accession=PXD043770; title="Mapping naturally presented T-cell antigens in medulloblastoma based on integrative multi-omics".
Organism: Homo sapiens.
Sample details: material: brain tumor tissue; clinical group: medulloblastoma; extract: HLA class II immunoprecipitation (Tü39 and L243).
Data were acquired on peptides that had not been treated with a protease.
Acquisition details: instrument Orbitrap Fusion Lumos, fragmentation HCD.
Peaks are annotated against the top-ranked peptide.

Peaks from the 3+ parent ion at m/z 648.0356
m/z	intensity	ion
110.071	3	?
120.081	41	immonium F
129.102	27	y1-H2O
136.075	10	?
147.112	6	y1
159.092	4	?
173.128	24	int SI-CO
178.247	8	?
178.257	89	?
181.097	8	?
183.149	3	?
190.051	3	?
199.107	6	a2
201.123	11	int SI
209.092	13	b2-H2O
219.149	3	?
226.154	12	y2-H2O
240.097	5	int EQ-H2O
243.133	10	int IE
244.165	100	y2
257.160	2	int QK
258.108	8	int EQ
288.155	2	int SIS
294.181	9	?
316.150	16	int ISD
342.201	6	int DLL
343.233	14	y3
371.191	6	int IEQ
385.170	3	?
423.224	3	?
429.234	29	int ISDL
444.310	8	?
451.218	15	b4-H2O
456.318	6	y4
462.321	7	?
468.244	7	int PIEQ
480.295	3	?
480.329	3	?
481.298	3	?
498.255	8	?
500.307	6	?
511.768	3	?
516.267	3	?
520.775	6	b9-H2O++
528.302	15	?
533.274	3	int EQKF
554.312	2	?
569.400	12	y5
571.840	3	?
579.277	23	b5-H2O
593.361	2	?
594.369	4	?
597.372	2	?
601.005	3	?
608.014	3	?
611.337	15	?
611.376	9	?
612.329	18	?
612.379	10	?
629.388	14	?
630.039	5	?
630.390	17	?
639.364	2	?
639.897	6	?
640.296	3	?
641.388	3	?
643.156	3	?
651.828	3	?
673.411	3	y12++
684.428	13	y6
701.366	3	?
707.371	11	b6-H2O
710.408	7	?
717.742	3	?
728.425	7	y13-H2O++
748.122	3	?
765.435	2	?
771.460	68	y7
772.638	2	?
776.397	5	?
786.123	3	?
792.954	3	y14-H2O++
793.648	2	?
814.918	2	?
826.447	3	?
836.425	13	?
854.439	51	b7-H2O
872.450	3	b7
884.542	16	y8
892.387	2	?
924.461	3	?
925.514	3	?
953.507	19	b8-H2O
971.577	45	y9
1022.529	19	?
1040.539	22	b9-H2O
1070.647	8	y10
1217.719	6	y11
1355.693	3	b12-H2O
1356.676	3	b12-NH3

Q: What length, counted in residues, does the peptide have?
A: Its length is 17 residues.

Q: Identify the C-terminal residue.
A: Lysine, symbol K.

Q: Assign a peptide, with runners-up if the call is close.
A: {"EPIEQKFVSISDLLVPK": 0.99}

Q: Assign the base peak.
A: m/z 244.165 is due to y2, that is, the last 2 residues (PK), charge 1+.

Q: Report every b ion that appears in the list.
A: b7.

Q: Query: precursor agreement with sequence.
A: Taking 648.0347 as the calculated m/z, the error equals +1.4 ppm.

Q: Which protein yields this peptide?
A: Rab GDP dissociation inhibitor beta (GDI2, P50395), residues 374 to 390.